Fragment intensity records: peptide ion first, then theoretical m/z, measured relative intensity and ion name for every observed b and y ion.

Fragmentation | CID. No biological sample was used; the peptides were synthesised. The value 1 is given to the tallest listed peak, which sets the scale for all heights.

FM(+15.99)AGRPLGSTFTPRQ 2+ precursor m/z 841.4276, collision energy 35
BEGIN PEAKS
* 694.376	0.200 "y13 2+"
* 768.393	1.000 "b14 2+"
* 789.408	0.200 "b7"
* 1103.584	0.800 "y10"
* 1282.625	0.200 "b12"
END PEAKS

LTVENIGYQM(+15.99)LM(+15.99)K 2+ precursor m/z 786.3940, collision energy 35
BEGIN PEAKS
* 294.148	0.030 "y2"
* 407.232	0.030 "y3"
* 443.250	0.040 "b4"
* 554.268	0.120 "y4"
* 557.293	0.060 "b5"
* 565.273	0.010 "y9 2+"
* 629.794	0.040 "y10 2+"
* 670.377	0.190 "b6"
* 679.328	0.130 "y11 2+"
* 682.326	0.170 "y5"
* 727.398	0.030 "b7"
* 729.852	0.020 "y12 2+"
* 845.390	0.170 "y6"
* 890.462	0.040 "b8"
* 902.411	1.000 "y7"
* 1015.495	0.160 "y8"
* 1018.520	0.040 "b9"
* 1129.538	0.190 "y9"
* 1165.556	0.030 "b10"
* 1258.581	0.080 "y10"
* 1278.640	0.020 "b11"
* 1357.649	0.020 "y11"
* 1425.675	0.050 "b12"
END PEAKS

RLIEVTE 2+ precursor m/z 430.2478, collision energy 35
BEGIN PEAKS
* 148.060	0.320 "y1"
* 249.108	0.620 "y2"
* 270.192	0.010 "b2"
* 348.177	0.100 "y3"
* 356.721	0.250 "b6 2+"
* 383.277	0.080 "b3"
* 477.219	0.060 "y4"
* 512.319	0.120 "b4"
* 611.388	0.790 "b5"
* 712.435	1.000 "b6"
END PEAKS

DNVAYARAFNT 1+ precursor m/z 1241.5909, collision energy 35
BEGIN PEAKS
* 790.384	0.060 "b7"
* 861.421	0.020 "b8"
* 913.453	0.020 "y8"
* 1008.490	0.040 "b9"
* 1012.521	0.020 "y9"
* 1122.533	0.150 "b10"
* 1126.564	1.000 "y10"
END PEAKS

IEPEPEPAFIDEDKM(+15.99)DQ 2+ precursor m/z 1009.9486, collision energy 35
BEGIN PEAKS
* 469.229	0.014 "b4"
* 537.234	0.028 "y4"
* 652.261	0.014 "y5"
* 695.325	0.014 "b6"
* 775.838	0.225 "y13 2+"
* 781.303	0.042 "y6"
* 863.415	0.028 "b8"
* 879.401	0.056 "b15 2+"
* 888.885	1.000 "y15 2+"
* 896.330	0.070 "y7"
* 936.914	0.056 "b16 2+"
* 953.407	0.028 "y16 2+"
* 1123.567	0.042 "b10"
* 1156.483	0.028 "y9"
* 1238.594	0.014 "b11"
* 1324.573	0.113 "y11"
* 1550.668	0.113 "y13"
* 1776.763	0.014 "y15"
END PEAKS

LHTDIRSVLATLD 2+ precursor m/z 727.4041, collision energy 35
BEGIN PEAKS
* 247.129	0.057 "y2"
* 251.150	0.226 "b2"
* 348.177	0.076 "y3"
* 352.198	0.038 "b3"
* 419.214	0.076 "y4"
* 461.759	0.076 "b8 2+"
* 467.225	0.132 "b4"
* 518.301	0.113 "b9 2+"
* 532.298	0.076 "y5"
* 553.819	0.283 "b10 2+"
* 580.309	0.094 "b5"
* 602.333	0.057 "y11 2+"
* 604.343	0.868 "b11 2+"
* 631.366	0.057 "y6"
* 660.885	0.547 "b12 2+"
* 670.862	0.170 "y12 2+"
* 718.398	1.000 "y7"
* 736.410	0.038 "b6"
* 823.442	0.057 "b7"
* 874.499	0.113 "y8"
* 922.510	0.245 "b8"
* 987.583	0.264 "y9"
* 1035.595	0.358 "b9"
* 1102.610	0.113 "y10"
* 1106.632	0.415 "b10"
* 1203.658	0.415 "y11"
* 1207.679	0.113 "b11"
END PEAKS

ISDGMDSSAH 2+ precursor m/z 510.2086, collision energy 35
BEGIN PEAKS
* 156.077	0.044 "y1"
* 201.123	0.278 "b2"
* 227.114	0.022 "y2"
* 314.146	0.056 "y3"
* 316.150	0.089 "b3"
* 373.172	0.078 "b4"
* 401.178	0.200 "y4"
* 410.151	0.133 "y8 2+"
* 453.667	0.056 "y9 2+"
* 504.212	0.044 "b5"
* 516.205	0.178 "y5"
* 619.239	0.089 "b6"
* 647.245	0.167 "y6"
* 704.267	0.311 "y7"
* 706.271	0.022 "b7"
* 819.294	1.000 "y8"
* 864.340	0.022 "b9"
* 906.326	0.378 "y9"
END PEAKS

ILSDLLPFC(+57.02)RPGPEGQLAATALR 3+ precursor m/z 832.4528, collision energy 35
BEGIN PEAKS
* 429.234	0.040 "b4"
* 542.318	0.110 "b5"
* 602.362	0.010 "y6"
* 640.852	0.020 "y13 2+"
* 655.403	0.200 "b6"
* 656.858	0.050 "b11 2+"
* 718.902	0.030 "y14 2+"
* 798.917	0.030 "y15 2+"
* 872.452	0.020 "y16 2+"
* 920.978	1.000 "y17 2+"
* 977.520	0.160 "y18 2+"
* 1034.062	0.030 "y19 2+"
* 1091.576	0.030 "y20 2+"
* 1135.092	0.130 "y21 2+"
* 1215.655	0.010 "b10"
END PEAKS

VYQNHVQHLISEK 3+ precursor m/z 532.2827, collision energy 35
BEGIN PEAKS
* 263.139	0.106 "b2"
* 363.187	0.106 "y3"
* 391.198	0.032 "b3"
* 427.740	0.011 "y7 2+"
* 435.217	0.021 "b7 2+"
* 476.271	0.117 "y4"
* 477.274	0.106 "y8 2+"
* 503.746	0.106 "b8 2+"
* 505.241	0.021 "b4"
* 545.804	0.138 "y9 2+"
* 560.288	0.128 "b9 2+"
* 589.356	0.096 "y5"
* 602.825	0.394 "y10 2+"
* 616.830	0.096 "b10 2+"
* 642.299	0.043 "b5"
* 660.346	0.053 "b11 2+"
* 666.855	1.000 "y11 2+"
* 724.868	0.117 "b12 2+"
* 726.414	0.106 "y6"
* 741.368	0.032 "b6"
* 748.386	0.947 "y12 2+"
* 854.473	0.032 "y7"
* 869.426	0.032 "b7"
* 953.541	0.021 "y8"
END PEAKS

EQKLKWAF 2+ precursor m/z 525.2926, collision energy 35
BEGIN PEAKS
* 166.086	0.100 "y1"
* 237.123	0.100 "y2"
* 258.108	0.100 "b2"
* 386.203	1.000 "b3"
* 396.742	0.060 "y6 2+"
* 423.203	0.110 "y3"
* 442.753	0.220 "b7 2+"
* 460.771	0.170 "y7 2+"
* 499.287	0.080 "b4"
* 551.298	0.200 "y4"
* 627.382	0.110 "b5"
* 664.382	0.200 "y5"
* 792.477	0.160 "y6"
* 813.462	0.020 "b6"
* 884.499	0.070 "b7"
* 920.535	0.020 "y7"
END PEAKS

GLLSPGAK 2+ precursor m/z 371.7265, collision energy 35
BEGIN PEAKS
* 171.113	0.310 "b2"
* 275.171	0.010 "y3"
* 284.197	0.160 "b3"
* 286.674	0.060 "y6 2+"
* 343.216	0.020 "y7 2+"
* 459.256	0.330 "y5"
* 572.340	1.000 "y6"
END PEAKS

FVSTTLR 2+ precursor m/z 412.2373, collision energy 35
BEGIN PEAKS
* 247.144	0.410 "b2"
* 334.176	0.020 "b3"
* 389.251	0.020 "y3"
* 490.298	0.040 "y4"
* 577.330	1.000 "y5"
* 676.399	0.020 "y6"
END PEAKS

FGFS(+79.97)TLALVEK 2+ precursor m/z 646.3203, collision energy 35
BEGIN PEAKS
* 205.097	0.110 "b2"
* 276.155	0.400 "y2"
* 352.166	0.240 "b3"
* 375.224	0.700 "y3"
* 470.741	0.040 "y8 2+"
* 488.308	0.690 "y4"
* 519.164	0.040 "b4"
* 544.275	0.400 "y9 2+"
* 559.345	1.000 "y5"
* 572.786	0.050 "y10 2+"
* 620.212	0.040 "b5"
* 672.429	0.570 "y6"
* 733.296	0.050 "b6"
* 773.477	0.470 "y7"
* 804.333	0.050 "b7"
* 917.417	0.060 "b8"
* 940.475	0.400 "y8"
* 1016.485	0.110 "b9"
* 1087.543	0.060 "y9"
* 1144.565	0.110 "y10"
* 1145.528	0.090 "b10"
END PEAKS

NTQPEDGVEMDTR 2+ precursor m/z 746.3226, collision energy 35
BEGIN PEAKS
* 276.167	0.110 "y2"
* 344.156	0.080 "b3"
* 391.194	0.030 "y3"
* 461.700	0.030 "y8 2+"
* 522.234	0.060 "y4"
* 570.252	0.020 "b5"
* 574.748	0.050 "y10 2+"
* 638.777	0.210 "y11 2+"
* 651.277	0.210 "y5"
* 685.279	0.080 "b6"
* 689.301	0.050 "y12 2+"
* 807.367	0.120 "y7"
* 841.369	0.050 "b8"
* 922.393	0.050 "y8"
* 970.411	0.030 "b9"
* 1101.452	0.030 "b10"
* 1148.489	1.000 "y10"
* 1216.479	0.090 "b11"
* 1276.547	0.030 "y11"
END PEAKS